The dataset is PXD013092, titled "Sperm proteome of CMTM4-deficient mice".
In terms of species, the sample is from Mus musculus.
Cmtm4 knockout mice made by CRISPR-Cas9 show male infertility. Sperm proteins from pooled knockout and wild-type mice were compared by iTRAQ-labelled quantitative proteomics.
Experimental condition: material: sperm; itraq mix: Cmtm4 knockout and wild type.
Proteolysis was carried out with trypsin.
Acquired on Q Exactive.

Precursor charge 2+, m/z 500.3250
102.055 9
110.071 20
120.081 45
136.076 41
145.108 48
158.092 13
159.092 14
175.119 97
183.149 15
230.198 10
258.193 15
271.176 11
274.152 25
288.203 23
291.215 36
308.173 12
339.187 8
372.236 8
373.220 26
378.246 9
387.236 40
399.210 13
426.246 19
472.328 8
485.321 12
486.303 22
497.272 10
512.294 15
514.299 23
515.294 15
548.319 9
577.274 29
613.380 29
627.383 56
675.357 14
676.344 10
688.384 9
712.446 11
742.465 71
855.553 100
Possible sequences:
1. [iTRAQ4plex]-LGGLQVLR (99%)
PTMs: an iTRAQ 4-plex tag on the N-terminus; Chemical formula: C42[13C]3H82N13[15N]O11; Theoretical neutral mass: 998.6358 Da; Mass error: -0.4 ppm; Share of listed intensity explained: 28%; Cleavages seen: 6 of 7; Species: Mus musculus; Measured neutral mass: 998.635 Da; Residues whose order the peaks leave open: none
Peak labels:
175.119 → y1
288.203 → y2
258.193 → b1
372.236 → b3
485.321 → b4
613.380 → b5
712.446 → b6
158.092 → y1-NH3
271.176 → y2-NH3
230.198 → a1
145.108 → whole tag